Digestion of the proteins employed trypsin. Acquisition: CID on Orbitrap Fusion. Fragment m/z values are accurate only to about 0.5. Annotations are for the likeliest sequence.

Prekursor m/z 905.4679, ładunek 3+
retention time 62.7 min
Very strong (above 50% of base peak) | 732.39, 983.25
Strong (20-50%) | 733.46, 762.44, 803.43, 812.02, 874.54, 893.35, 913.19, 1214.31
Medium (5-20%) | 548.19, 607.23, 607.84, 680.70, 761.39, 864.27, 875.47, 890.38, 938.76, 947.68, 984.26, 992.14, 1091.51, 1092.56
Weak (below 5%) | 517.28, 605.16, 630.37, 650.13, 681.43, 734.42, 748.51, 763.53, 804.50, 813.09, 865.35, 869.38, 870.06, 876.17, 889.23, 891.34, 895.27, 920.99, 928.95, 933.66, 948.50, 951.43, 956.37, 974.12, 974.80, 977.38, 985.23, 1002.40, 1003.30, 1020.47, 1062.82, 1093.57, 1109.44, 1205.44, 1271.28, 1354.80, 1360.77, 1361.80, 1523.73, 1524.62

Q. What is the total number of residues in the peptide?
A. It contains 23 residues.

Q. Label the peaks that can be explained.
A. 548.19 (y4); 732.39 (y6); 803.43 (y7); 890.38 (y8); 1092.56 (y10); 920.99 (y17^2); 517.28 (b3); 630.37 (b4); 761.39 (b5); 874.54 (b6); 1360.77 (b11); 1523.73 (b12); 762.44 (b12^2); 812.02 (b13^2); 869.38 (b14^2); 913.19 (b15^2); 992.14 (b17^2); 1214.31 (b21^2); 1091.51 (y20-NH3^2); 947.68 (b16-H2O^2); 983.25 (b17-H2O^2); 733.46 (y6 iso1); 804.50 (y7 iso1); 875.47 (b6 iso1); 891.34 (y8 iso1); 1093.57 (y10 iso1); 1361.80 (b11 iso1); 1524.62 (b12 iso1)

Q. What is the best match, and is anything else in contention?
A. (+229.16)-MGVLMLPGNAFYVDSSAPSPYLR (prob. 99%)

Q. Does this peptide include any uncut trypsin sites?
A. It has none.

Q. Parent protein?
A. Kynurenine/alpha-aminoadipate aminotransferase, mitochondrial (AADAT, Q8N5Z0), residues 377 to 399.